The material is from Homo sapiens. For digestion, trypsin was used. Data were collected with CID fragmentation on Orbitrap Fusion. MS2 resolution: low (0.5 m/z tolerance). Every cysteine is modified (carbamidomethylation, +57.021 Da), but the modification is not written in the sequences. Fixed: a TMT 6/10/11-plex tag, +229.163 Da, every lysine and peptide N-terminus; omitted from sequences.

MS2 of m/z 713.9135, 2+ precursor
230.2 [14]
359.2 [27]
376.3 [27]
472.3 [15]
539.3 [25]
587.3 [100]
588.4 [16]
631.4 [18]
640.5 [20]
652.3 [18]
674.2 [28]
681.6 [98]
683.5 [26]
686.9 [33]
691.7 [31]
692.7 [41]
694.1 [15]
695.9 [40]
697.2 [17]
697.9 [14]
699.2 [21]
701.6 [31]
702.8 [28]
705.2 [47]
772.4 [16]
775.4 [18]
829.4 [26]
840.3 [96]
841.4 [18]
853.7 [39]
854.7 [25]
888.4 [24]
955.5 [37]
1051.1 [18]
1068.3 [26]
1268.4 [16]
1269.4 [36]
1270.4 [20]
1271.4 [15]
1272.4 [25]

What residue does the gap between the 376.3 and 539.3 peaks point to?
The separation is 163.0, consistent with tyrosine (Y) at residue mass 163.1.

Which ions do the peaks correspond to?
359.2 → b1
376.3 → y1
472.3 → b2
539.3 → y2
587.3 → b3
588.4 → b3 M+1
652.3 → y3
674.2 → b4
705.2 → parent-18(2+)
775.4 → b5
840.3 → y5
841.4 → y5 M+1
888.4 → b6
955.5 → y6
1068.3 → y7

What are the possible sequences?
EIDSTLYK (confidence 0.99)

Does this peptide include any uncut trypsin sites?
The peptide contains none.

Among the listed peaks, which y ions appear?
y1, y2, y3, y5, y6 and y7.

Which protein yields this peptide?
Baculoviral IAP repeat-containing protein 2 (BIRC2, Q13490), residues 530 to 537.

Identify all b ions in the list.
b1, b2, b3, b4, b5 and b6.